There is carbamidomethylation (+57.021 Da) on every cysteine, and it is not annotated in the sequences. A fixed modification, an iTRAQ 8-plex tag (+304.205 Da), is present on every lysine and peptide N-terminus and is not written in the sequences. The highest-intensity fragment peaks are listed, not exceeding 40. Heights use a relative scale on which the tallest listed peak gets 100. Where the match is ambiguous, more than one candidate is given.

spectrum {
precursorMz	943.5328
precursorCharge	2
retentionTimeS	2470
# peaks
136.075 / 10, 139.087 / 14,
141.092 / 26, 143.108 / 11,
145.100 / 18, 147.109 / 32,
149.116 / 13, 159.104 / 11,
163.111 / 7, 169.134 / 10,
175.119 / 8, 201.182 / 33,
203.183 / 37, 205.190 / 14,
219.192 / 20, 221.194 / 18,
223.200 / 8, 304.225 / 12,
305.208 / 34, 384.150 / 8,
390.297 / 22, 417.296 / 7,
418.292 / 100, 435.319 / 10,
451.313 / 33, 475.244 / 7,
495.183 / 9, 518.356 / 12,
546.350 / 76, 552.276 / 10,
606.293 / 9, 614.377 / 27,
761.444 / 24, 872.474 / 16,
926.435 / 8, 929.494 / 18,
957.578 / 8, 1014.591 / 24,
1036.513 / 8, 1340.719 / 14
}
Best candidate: IQPNDGPVFYK
Posterior probability: 0.99
Runners-up: none
Chemical formula: C74[13C]14H136N20[15N]2O23; Theoretical neutral mass: 1885.0559 Da; Precursor error: -2.6 ppm; Intensity explained: 54%; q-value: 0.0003; Precursor neutral mass: 1885.051 Da; Order not shown by the fragments: P3-D5, P7-V8
Labelled peaks: {"b1+": 418.29, "b2+": 546.35, "intact tag": 305.21, "y1+": 451.31, "y2+": 614.38, "y6+": 1014.59, "y3+": 761.44, "a1+": 390.30, "b6+": 929.49, "b5+": 872.47, "y9+": 1340.72, "a2+": 518.36, "imm Y": 136.08, "internal PNDG": 384.15, "y5+": 957.58}

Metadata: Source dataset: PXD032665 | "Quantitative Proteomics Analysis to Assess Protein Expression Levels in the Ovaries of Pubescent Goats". The sample derives from Capra hircus. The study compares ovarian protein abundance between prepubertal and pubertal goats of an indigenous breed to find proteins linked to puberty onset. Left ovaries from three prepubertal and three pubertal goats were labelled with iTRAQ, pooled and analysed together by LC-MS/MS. Sample conditions: strain: Anhui white goat; material: ovary; itraq mix: prepubertal and pubertal ovaries. For digestion, trypsin was used. MS/MS acquired on Q Exactive HF.